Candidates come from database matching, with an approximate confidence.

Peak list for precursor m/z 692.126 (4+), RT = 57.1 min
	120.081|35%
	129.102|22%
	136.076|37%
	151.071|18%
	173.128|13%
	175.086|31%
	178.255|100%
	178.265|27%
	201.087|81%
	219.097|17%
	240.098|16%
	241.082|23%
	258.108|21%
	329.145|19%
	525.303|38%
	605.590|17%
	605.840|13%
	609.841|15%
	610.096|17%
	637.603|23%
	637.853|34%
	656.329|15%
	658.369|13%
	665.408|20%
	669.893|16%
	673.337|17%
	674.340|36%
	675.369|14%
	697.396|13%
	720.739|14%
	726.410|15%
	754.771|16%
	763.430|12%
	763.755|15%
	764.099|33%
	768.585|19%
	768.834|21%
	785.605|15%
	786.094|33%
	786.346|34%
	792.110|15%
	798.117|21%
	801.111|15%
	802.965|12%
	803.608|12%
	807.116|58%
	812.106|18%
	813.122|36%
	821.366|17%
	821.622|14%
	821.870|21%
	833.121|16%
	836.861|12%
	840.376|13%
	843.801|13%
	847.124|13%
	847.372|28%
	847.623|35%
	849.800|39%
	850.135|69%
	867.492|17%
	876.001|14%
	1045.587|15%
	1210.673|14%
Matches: {"LPKADKKAVIQHFQEKVESLEQEA": "probable"}
Share of listed intensity explained: 32%
Cleavages seen: 9 of 23
Protein's organism: Homo sapiens
Precursor neutral mass: 2764.475 Da
Annotated peaks: 219.10 = y2 +EA; 525.30 = b5; 665.41 = b12++; 802.97 = b14++ +FQ; 867.49 = b15++ +E; 1045.59 = b18++ +KVE; 697.40 = b18+++; 726.41 = b19+++ +S; 764.10 = b20+++ +L; 807.12 = b21+++ +E; 849.80 = b22+++ +Q; 201.09 = y2-H2O; 329.15 = y3-H2O; 120.08 = imm(F); 850.14 = b22+++ M+1

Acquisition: Sampled organism(s): Homo sapiens. Tissue lysed in CHAPS buffer; HLA-I (W6/32) and HLA-II (Tü39/L243) immunoaffinity purification, TFA elution, ultrafiltration; some ZipTip C18 desalted, others direct injection; label-free DDA on Orbitrap Fusion Lumos. Experimental condition: material: brain tumor tissue; clinical group: medulloblastoma; extract: HLA class II immunoprecipitation (Tü39 and L243). Was there a digestion step? No, the peptides were measured without protease treatment. The spectra come from Orbitrap Fusion Lumos, and fragmentation was by HCD.